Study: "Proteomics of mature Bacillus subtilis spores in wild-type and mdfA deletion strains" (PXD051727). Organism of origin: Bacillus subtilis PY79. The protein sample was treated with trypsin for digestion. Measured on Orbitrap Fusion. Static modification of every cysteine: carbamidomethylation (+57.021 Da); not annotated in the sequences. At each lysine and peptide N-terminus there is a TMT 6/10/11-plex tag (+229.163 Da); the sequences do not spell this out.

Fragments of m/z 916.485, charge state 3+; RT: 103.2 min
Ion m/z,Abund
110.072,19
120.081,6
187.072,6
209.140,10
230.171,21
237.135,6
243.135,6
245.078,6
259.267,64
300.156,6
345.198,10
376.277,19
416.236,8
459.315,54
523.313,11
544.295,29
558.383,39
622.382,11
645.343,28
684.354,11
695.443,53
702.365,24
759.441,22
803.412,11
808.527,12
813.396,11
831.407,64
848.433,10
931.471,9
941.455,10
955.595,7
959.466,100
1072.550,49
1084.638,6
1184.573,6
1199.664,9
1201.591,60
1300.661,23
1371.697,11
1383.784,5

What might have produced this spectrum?
1. DAQTGEQIEVALDEFIHVM[Oxidation]K, confident

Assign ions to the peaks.
110.072 -> imm H, 120.081 -> imm F, 187.072 -> int GE, 209.140 -> int HV-CO, 230.171 -> whole tag, 237.135 -> int HV, 243.135 -> int IE, 245.078 -> int DE, 300.156 -> int EVA, 345.198 -> b1, 376.277 -> y1, 416.236 -> b2, 459.315 -> y2-CH4SO, 523.313 -> y2, 544.295 -> b3, 558.383 -> y3-CH4SO, 622.382 -> y3, 645.343 -> b4, 684.354 -> b5-H2O, 695.443 -> y4-CH4SO, 702.365 -> b5, 759.441 -> y4, 803.412 -> a6, 808.527 -> y5-CH4SO, 813.396 -> b6-H2O, 831.407 -> b6, 931.471 -> a7, 941.455 -> b7-H2O, 955.595 -> y6-CH4SO, 959.466 -> b7, 1072.550 -> b8, 1084.638 -> y7-CH4SO, 1184.573 -> b9-NH3, 1199.664 -> y8-CH4SO, 1201.591 -> b9, 1300.661 -> b10, 1371.697 -> b11, 1383.784 -> y10-CH4SO

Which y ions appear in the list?
y1, y2, y3 and y4.

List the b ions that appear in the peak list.
b1, b2, b3, b4, b5, b6, b7, b8, b9, b10 and b11.